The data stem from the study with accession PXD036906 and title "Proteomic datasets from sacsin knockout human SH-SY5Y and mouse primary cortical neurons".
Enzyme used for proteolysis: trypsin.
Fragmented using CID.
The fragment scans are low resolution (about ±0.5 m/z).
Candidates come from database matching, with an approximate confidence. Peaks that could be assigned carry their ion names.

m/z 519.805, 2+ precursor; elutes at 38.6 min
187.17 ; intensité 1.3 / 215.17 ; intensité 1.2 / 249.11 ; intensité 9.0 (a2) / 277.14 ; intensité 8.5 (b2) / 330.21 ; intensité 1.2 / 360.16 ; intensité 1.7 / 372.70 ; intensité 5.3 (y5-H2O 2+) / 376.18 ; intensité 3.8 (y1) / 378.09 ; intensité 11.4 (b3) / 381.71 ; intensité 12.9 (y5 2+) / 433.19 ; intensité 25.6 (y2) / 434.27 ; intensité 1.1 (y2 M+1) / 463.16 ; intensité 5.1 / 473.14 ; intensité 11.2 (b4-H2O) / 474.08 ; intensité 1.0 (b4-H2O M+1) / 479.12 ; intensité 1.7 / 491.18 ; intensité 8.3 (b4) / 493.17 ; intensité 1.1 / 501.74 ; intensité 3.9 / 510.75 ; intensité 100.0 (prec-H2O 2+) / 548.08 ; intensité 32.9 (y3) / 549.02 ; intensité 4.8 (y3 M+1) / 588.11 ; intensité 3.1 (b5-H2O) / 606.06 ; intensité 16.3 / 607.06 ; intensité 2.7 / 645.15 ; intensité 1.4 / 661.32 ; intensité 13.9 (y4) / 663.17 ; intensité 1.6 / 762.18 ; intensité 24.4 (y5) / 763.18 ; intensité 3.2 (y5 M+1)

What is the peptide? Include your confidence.
LYTLDGK(tmt)
Conf.: 99%